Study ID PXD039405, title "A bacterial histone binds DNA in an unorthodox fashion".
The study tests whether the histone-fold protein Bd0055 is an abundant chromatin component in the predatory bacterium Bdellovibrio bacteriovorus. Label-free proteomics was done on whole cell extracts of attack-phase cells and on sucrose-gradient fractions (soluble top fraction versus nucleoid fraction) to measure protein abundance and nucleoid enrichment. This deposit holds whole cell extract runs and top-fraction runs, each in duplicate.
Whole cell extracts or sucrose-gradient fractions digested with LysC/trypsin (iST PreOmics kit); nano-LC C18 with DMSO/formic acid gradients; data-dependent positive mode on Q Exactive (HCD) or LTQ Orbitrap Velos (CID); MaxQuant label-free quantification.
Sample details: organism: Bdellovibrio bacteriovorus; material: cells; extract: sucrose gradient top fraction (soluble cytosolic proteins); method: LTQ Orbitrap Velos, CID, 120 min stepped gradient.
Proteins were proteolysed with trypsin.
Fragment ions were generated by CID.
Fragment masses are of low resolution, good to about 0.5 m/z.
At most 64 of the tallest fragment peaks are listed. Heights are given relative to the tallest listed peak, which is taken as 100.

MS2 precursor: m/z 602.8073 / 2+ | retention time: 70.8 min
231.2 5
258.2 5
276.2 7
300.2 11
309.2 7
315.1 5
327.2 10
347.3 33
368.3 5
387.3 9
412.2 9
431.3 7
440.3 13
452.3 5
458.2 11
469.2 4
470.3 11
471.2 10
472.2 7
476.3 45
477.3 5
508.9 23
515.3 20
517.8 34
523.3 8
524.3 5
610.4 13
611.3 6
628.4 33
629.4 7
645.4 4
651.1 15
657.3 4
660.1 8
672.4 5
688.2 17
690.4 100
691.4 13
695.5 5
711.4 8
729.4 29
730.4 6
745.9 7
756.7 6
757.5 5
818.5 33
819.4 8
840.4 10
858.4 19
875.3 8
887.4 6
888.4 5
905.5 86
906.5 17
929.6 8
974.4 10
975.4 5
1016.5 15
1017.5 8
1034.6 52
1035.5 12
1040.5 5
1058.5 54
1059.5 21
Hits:
1. GIESQITEAEK (secure, 99%)
PTMs: none | Share of listed intensity explained: 77% | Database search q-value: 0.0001 | From protein: site-specific DNA-methyltransferase (adenine-specific) (hsdM, Q6MH61) | Protein positions: 563-573 | Taxon: Bdellovibrio bacteriovorus | Order taken from the database: G1-I2
Labelled peaks:
258.2	y2-H2O
276.2	y2
300.2	b3
347.3	y3
387.3	b4
458.2	y4-H2O
476.3	y4
477.3	y4 isotope
508.9	y9-H2O^2+
515.3	b5
517.8	y9^2+
610.4	b6-H2O
628.4	b6
629.4	b6 isotope
672.4	y6-H2O
690.4	y6
691.4	y6 isotope
711.4	b7-H2O
729.4	b7
730.4	b7 isotope
818.5	y7
819.4	y7 isotope
840.4	b8-H2O
858.4	b8
887.4	y8-H2O
905.5	y8
906.5	y8 isotope
929.6	b9
1016.5	y9-H2O
1034.6	y9
1035.5	y9 isotope
1040.5	b10-H2O
1058.5	b10
1059.5	b10 isotope